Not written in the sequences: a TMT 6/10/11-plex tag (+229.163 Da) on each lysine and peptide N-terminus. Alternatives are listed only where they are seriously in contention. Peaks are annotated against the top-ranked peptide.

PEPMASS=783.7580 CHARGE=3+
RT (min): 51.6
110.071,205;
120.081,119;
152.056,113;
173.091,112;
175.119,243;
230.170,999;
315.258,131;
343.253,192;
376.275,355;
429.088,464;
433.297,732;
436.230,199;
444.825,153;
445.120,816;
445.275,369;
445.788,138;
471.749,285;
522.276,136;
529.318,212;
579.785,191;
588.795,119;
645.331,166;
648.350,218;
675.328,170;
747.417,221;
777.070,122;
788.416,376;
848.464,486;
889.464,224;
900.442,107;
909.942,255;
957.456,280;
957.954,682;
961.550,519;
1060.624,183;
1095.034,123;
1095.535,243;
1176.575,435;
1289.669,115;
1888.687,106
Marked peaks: 175.119 [y1], 230.170 [whole tag], 648.350 [y5], 675.328 [b4], 747.417 [y6], 788.416 [b5], 848.464 [y7], 889.464 [b6], 961.550 [y8], 1060.624 [y9], 1176.575 [b9], 1289.669 [b10]
Sequence: MQEGITATDLVLTVTQMLR
Confidence: 0.90
Other possibilities: nothing close
Mods: only the fixed ones | Theoretical neutral mass: 2348.2646 Da | Error: -5.3 ppm | Share of listed intensity explained: 37% | Bond coverage: 10 of 18 | Neutral mass: 2348.252 Da | Order taken from the database: M1-G4, A7-D9, T15-L18

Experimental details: Protease: trypsin. Fragmentation technique: HCD.